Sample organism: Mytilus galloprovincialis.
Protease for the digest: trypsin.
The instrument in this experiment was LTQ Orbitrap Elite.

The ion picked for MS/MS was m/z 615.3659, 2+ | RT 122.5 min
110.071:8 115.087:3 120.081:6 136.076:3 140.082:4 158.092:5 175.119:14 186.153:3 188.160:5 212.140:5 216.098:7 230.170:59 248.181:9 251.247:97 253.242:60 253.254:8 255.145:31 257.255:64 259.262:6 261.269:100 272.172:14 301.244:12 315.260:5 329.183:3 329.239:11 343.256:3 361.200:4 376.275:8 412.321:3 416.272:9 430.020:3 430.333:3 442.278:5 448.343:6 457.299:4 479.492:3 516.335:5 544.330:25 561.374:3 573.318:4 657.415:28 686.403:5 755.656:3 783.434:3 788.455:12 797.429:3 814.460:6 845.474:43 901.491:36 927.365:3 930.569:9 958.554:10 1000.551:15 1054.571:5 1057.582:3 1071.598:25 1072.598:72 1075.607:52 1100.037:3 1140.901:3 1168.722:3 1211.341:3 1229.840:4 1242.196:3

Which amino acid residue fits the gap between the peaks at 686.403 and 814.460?
With a residue mass of 128.059, glutamine (Q) matches the gap of 128.057.

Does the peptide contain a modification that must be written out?
Yes. Present: a TMT 6/10/11-plex tag on the N-terminus.

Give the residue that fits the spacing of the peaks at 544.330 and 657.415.
Subtraction gives 113.085, which matches the residue mass of leucine or isoleucine (L/I) (113.084).

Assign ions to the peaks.
  175.119 y1
  272.172 y2
  442.278 y4
  573.318 y5
  686.403 y6
  814.460 y7
  901.491 y8
  329.239 b1
  416.272 b2
  544.330 b3
  657.415 b4
  788.455 b5
  845.474 b6
  958.554 b7
  158.092 y1-17
  255.145 y2-17
  797.429 y7-17
  301.244 a1
  516.335 a3
  930.569 a7
  329.183 SQI internal
  230.170 tag ion

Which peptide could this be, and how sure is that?
[+229.1629]-VSQIMGLPR
Estimated probability: 0.99